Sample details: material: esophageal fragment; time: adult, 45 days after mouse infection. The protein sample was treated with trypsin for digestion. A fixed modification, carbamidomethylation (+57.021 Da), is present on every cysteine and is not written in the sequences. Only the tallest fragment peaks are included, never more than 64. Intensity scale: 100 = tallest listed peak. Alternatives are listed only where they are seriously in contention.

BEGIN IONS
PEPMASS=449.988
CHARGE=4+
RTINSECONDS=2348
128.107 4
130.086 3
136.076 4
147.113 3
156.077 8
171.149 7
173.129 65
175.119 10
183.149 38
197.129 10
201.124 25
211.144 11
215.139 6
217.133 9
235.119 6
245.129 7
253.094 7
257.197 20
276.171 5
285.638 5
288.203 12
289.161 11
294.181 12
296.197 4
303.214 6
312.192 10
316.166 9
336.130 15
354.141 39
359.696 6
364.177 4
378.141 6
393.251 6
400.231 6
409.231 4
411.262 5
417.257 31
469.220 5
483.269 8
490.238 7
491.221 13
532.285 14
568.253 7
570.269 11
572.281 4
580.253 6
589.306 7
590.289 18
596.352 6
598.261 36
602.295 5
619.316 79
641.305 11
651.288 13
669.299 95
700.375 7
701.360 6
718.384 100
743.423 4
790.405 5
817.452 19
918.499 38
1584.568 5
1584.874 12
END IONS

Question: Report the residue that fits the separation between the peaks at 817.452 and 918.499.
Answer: They sit 101.047 apart, and that matches threonine (T) (residue mass 101.048).

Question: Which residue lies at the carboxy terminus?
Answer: Lysine, i.e. K.

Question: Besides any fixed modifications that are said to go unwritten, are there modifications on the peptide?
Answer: Yes, namely deamidation on N13.

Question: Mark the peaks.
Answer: y1 147.113, y2 303.214, y3 417.257, y4 532.285, y5 619.316, y6 718.384, y6++ 359.696, y7 817.452, y7++ 409.231, y8 918.499, b3 354.141, b5 598.261, b6 669.299, y1-NH3 130.086, y3-NH3 400.231, y5-NH3 602.295, y6-H2O 700.375, y6-NH3 701.360, b3-H2O 336.130, b5-H2O 580.253, b6-H2O 651.288, a5 570.269, a6 641.305, internal-TV-CO 173.129, internal-PI-CO 183.149, internal-IT-H2O 197.129, internal-TV 201.124, internal-PI 211.144, internal-IT 215.139, internal-PF-CO 217.133, internal-HP 235.119, internal-PF 245.129, internal-DH 253.094, internal-PIT-H2O 294.181, internal-PIT 312.192, internal-PFA 316.166, internal-PITV 411.262

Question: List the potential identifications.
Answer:
1. TDHPFAPITVVSN(deam)NRK, probability 95%

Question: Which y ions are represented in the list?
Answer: y1, y2, y3, y4, y5, y6, y7 and y8.